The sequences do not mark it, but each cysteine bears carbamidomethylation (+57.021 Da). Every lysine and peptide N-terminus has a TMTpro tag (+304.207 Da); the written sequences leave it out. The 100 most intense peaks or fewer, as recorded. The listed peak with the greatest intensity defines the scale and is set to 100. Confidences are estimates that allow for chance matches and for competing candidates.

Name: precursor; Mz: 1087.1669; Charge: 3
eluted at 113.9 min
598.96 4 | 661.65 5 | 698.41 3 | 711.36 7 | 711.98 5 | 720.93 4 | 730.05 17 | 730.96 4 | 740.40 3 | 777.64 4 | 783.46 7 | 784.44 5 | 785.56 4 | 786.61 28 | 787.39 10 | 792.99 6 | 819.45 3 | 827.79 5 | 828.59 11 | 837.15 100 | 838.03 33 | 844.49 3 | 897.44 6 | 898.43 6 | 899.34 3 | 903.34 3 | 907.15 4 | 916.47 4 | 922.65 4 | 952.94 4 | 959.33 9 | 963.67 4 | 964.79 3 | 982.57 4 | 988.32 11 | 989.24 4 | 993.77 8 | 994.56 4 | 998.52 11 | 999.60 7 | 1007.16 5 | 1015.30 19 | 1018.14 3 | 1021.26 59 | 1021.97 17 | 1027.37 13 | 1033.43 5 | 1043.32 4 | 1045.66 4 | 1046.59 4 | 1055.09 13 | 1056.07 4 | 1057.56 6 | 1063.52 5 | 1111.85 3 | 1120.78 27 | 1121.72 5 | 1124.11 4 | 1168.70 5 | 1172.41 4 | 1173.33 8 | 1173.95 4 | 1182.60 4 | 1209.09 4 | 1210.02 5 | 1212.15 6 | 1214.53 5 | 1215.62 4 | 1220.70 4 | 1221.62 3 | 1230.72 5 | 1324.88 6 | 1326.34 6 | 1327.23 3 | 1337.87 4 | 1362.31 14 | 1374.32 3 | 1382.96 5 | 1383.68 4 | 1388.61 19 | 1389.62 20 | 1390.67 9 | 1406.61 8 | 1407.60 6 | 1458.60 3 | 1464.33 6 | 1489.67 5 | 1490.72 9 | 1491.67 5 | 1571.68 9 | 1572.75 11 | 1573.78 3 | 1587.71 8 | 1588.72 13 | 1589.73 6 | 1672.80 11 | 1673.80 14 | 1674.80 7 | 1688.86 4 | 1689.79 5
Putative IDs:
- AMFESQSEDELTPFDMSIQCIQSVY [0.90]
Modified residues: only the fixed ones; Elemental formula: C135[13C]7H216N30[15N]2O49S3; Calculated mass: 3258.4732 Da; Error: +1.8 ppm; Intensity explained: 32%; Bond coverage: 9 of 24; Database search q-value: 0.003; Taxon: Homo sapiens; Cleavage: one end was not made by the enzyme
Explained peaks: 837.15: b12 2+, 786.61: b11 2+, 730.05: b10 2+, 1673.80: b12 isotope, 1672.80: b12, 1572.75: b11 isotope, 998.52: b6, 1490.72: y12, 1571.68: b11, 959.33: b14 2+, 1587.71: y13, 783.46: b4, 999.60: b6 isotope, 897.44: y7, 1491.67: y12 isotope, 1689.79: y14 isotope, 1214.53: b8, 1688.86: y14, 1215.62: b8 isotope, 1458.60: b10

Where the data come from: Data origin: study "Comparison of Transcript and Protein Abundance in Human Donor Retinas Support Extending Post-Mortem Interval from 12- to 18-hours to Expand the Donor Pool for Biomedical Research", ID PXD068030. The sample under study is from Homo sapiens. Recorded for this sample: material: retina (macular punch inferior to fovea); mixed in multiplex: post-mortem interval 12 h and 18 h, 7 donors; fraction: high pH fraction 25% acetonitrile. Proteins were digested with trypsin. Fragmentation by CID; spectra measured on Orbitrap Eclipse. Low-resolution MS/MS; allow 0.5 m/z on fragment masses.